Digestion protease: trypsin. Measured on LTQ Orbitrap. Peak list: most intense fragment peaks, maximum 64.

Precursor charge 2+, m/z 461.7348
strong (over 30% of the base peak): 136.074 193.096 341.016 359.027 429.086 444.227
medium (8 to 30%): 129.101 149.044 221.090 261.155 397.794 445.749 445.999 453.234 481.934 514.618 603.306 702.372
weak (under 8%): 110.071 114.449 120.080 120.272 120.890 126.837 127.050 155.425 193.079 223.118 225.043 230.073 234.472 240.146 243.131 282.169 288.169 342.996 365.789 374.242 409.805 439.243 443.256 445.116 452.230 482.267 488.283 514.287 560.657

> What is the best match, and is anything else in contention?
GYVDNLNK
Chance of being right: 99%

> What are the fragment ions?
129.101 -> y1-H2O, 136.074 -> immonium Y, 193.096 -> a2, 221.090 -> b2, 261.155 -> y2, 374.242 -> y3, 488.283 -> y4, 603.306 -> y5, 702.372 -> y6